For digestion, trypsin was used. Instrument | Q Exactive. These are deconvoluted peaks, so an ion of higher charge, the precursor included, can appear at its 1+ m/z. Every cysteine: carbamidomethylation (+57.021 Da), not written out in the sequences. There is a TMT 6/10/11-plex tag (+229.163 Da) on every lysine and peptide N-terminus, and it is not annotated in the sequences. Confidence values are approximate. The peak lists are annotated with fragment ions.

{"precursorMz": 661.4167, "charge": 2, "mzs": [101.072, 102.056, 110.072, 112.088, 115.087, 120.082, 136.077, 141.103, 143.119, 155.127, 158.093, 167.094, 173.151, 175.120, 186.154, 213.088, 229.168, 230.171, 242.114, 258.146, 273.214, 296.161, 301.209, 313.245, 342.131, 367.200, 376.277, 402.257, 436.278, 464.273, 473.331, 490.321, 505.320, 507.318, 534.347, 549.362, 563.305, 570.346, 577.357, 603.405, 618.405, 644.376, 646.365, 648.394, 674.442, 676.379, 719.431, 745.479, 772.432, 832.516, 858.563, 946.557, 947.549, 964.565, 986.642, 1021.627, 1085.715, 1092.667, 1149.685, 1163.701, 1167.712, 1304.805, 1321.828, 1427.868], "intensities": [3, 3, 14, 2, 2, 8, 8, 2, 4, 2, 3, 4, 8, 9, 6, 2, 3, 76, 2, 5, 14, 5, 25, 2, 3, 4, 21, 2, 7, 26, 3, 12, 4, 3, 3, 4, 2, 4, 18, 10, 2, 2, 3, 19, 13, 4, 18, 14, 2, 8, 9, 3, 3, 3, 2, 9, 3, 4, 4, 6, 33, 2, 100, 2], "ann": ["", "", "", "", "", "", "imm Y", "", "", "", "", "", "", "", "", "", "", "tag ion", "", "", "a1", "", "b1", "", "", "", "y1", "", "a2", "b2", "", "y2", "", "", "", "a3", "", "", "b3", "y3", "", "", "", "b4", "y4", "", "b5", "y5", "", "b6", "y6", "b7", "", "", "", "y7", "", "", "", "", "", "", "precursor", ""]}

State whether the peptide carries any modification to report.
No modifications to list.

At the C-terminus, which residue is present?
The residue is lysine (K).

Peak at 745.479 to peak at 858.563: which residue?
The distance between the peaks is 113.084, which fits the residue mass of leucine or isoleucine (L/I), 113.084.

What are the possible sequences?
AYLAALNK
Match confidence: high
Runners-up: nothing close

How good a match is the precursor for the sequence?
With a calculated m/z of 661.4158, the error comes to +1.3 ppm.

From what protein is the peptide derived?
2-isopropylmalate synthase (leuA, Q0KCT8), residues 493 to 500.

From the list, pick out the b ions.
b1, b2, b3, b4, b5, b6 and b7.